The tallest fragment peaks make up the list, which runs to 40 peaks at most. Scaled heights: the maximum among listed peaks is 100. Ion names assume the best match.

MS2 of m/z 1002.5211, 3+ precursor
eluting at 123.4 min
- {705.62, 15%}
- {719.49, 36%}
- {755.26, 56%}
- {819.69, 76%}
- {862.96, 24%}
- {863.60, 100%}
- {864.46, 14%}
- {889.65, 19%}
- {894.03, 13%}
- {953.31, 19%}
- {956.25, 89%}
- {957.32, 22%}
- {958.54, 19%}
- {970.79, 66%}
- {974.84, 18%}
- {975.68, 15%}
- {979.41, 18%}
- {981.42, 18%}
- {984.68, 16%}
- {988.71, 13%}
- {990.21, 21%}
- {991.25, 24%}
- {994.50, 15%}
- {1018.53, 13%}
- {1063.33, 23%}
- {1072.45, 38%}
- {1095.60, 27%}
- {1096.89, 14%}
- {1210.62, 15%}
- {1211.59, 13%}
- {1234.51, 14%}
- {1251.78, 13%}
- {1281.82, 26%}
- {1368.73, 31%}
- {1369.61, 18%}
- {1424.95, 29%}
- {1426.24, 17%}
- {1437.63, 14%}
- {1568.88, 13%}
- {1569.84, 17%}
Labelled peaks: 719.49 [b11++]; 755.26 [b12++]; 819.69 [b13++]; 862.96 [b14++]; 863.60 [y7]; 864.46 [y7 M+1]; 889.65 [b15-H2O++]; 956.25 [b16++]; 970.79 [y18++]; 994.50 [y8]; 1063.33 [b18-H2O++]; 1072.45 [b18++]; 1095.60 [y9]; 1210.62 [y10]; 1211.59 [y10 M+1]; 1251.78 [b9]; 1281.82 [y11]; 1368.73 [y12]; 1369.61 [y12 M+1]; 1568.88 [y14]
ID: [TMT6plex]-K[TMT6plex]GPPLGGGEGEAESADTMPFVMLTR (fairly high)
Chemical formula: C125[13C]8H215N31[15N]2O41S2 | Matched intensity: 67% | Neutral mass: 3004.541 Da | Order taken from the database: K1-G7, G8-E9, G10-E11, P19-R25

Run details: The sample was obtained from Homo sapiens. The digestion used trypsin. Peptides were fragmented with CID and the spectra were recorded on Orbitrap Fusion Lumos. Fragment masses are of low resolution, good to about 0.5 m/z.